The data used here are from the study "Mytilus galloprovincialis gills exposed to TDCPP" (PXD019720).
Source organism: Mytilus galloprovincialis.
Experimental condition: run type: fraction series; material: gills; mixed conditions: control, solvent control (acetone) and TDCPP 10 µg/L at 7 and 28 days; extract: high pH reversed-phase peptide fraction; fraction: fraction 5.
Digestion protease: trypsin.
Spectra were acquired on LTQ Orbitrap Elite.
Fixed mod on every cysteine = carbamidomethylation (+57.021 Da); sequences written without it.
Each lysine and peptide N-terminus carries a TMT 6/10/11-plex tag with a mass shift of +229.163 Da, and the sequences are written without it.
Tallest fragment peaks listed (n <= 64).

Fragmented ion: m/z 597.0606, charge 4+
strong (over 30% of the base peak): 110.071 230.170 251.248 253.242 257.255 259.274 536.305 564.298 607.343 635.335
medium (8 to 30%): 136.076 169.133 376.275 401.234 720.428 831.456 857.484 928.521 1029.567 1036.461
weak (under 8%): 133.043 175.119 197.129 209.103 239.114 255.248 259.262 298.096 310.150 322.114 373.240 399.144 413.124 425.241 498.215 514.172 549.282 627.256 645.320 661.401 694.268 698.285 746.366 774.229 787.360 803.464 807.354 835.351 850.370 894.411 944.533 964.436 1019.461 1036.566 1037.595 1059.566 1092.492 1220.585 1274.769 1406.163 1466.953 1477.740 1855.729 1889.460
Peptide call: NGYAPVLDCHTAHIACK
Confidence: 0.99
Molecular formula: C98[13C]8H167N27[15N]2O29S2 | Theoretical neutral mass: 2384.2135 Da | Precursor error: -0.1 ppm | Bond coverage: 13 of 16 | Precursor neutral mass: 2384.213 Da
Identified fragments:
* 110.071 = immonium H
* 133.043 = immonium C(cam)
* 136.076 = immonium Y
* 169.133 = int PV-28
* 197.129 = int PV
* 209.103 = int AH
* 230.170 = whole tag
* 239.114 = int HT
* 298.096 = int CH
* 310.150 = int HTA
* 373.240 = a_2
* 376.275 = y_1
* 399.144 = int CHT
* 401.234 = b_2
* 413.124 = int DCH
* 425.241 = int PVLD
* 514.172 = int DCHT
* 536.305 = y_2
* 564.298 = b_3
* 607.343 = y_3
* 635.335 = b_4
* 720.428 = y_4
* 803.464 = a_6
* 831.456 = b_6
* 857.484 = y_5
* 928.521 = y_6
* 944.533 = b_7
* 1029.567 = y_7
* 1059.566 = b_8